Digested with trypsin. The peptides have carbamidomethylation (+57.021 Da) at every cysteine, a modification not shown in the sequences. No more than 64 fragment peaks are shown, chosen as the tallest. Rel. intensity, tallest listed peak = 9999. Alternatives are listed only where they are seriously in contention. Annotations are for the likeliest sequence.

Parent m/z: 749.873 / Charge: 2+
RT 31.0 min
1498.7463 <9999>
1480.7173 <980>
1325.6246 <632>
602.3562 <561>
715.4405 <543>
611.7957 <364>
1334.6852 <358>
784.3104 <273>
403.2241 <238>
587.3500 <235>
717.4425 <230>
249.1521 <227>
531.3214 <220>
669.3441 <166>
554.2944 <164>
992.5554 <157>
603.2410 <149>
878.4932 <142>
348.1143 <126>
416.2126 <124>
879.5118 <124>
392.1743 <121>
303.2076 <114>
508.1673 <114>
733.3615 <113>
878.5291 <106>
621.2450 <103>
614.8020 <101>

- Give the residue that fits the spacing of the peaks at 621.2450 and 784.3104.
  The two peaks differ by 163.0654; this matches tyrosine (Y), residue mass 163.0633.

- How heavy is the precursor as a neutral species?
  1497.731 Da, found by subtracting 1.00728 from the m/z and multiplying the difference by 2.

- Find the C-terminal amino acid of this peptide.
  Lysine (K).

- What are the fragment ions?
  - y2 +RK, 303.2076
- y4 +VE, 531.3214
- y5 +A, 602.3562
- y6 +L, 715.4405
- y7 +Y, 878.4932
- y8 +N, 992.5554
- y9²⁺ +D, 554.2944
- y10²⁺ +D, 611.7957
- b3 +YLD, 392.1743
- b5 +DN, 621.2450
- b6 +Y, 784.3104
- b5-H2O, 603.2410
- p, 1498.7463

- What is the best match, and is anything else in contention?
  YLDDNYLAVERK (confidence 0.99)

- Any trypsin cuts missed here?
  Uncut after R11; total 1.

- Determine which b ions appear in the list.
  b3, b5 and b6.

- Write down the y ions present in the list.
  y2, y4, y5, y6, y7, y8, y9 and y10.

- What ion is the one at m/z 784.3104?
  m/z 784.3104 represents b6, namely the first 6 residues (YLDDNY), charge 1+.